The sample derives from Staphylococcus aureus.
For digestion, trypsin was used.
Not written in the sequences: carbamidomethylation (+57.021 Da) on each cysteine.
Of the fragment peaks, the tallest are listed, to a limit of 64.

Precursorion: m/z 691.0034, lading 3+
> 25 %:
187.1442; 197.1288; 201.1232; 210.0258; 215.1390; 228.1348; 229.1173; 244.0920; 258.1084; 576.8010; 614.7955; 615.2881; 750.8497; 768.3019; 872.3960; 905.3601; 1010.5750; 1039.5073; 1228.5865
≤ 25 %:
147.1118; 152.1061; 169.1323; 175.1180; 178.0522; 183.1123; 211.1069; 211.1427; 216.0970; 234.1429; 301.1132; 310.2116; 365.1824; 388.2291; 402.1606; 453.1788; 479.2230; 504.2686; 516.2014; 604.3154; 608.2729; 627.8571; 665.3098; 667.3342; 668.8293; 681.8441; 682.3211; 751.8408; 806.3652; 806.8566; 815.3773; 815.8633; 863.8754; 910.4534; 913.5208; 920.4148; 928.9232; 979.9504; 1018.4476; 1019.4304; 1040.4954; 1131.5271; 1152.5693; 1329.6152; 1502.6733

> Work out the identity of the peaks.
{"147.11": "y1", "234.14": "y2", "365.18": "y3", "479.22": "y4", "608.27": "y5", "768.30": "y6", "905.36": "y7", "453.18": "y7++", "1018.45": "y8", "1131.53": "y9", "1228.59": "y10", "614.80": "y10++", "1329.62": "y11", "665.31": "y11++", "750.85": "y13++", "815.38": "y14++", "872.40": "y15++", "928.92": "y16++", "215.14": "b2", "806.37": "y14-H2O++", "806.86": "y14-NH3++", "863.88": "y15-NH3++", "920.41": "y16-NH3++", "197.13": "b2-H2O", "310.21": "b3-H2O", "187.14": "a2", "211.14": "PL internal", "216.10": "NT internal", "228.13": "LN internal", "244.09": "NE internal", "301.11": "NEG internal", "402.16": "EGNT internal"}

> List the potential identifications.
LTLNEGNTPLIHCENMSK (99%)

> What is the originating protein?
Threonine synthase (GAY51_07770, A0A6A9GUP0), residues 24 to 41 (other genes whose proteins hold it: 5).

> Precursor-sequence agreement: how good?
Calculated m/z: 691.0031; error: +0.5 ppm.

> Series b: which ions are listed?
b2.

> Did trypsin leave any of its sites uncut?
None.